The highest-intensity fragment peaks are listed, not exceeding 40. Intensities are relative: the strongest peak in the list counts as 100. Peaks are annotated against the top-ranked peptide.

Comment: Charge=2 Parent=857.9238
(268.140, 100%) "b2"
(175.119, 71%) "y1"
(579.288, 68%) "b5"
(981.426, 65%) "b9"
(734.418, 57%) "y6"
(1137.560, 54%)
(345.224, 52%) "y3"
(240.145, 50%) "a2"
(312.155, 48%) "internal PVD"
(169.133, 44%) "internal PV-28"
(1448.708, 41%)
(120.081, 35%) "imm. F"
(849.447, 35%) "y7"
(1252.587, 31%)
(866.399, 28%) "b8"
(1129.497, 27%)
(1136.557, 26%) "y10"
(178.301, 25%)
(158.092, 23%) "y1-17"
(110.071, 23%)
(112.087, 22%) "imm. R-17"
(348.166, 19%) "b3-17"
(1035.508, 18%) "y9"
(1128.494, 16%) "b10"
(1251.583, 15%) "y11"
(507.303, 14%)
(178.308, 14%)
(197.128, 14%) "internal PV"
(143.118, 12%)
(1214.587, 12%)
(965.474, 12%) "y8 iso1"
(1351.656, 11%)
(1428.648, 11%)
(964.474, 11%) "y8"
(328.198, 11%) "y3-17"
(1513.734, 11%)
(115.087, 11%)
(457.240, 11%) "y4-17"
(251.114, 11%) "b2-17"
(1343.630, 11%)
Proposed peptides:
- [Gln->pyro-Glu]-QRPVDTADDFIEGLR (99%)
Mods: cyclisation to pyroglutamate on the N-terminus; Precursor mass error: +0.5 ppm; From protein: EF-hand domain-containing protein (O3P69_003673, A0AAW0UJF5); Protein positions: 163-177; Observed mass: 1713.833 Da; Order not shown by the fragments: Q1-R2, P3-V4, I11-E12, G13-L14

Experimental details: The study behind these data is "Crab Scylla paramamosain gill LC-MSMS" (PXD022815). The sample was taken from Scylla paramamosain. Protein digestion was performed with trypsin. Instrument and fragmentation method: Orbitrap Fusion Lumos, HCD.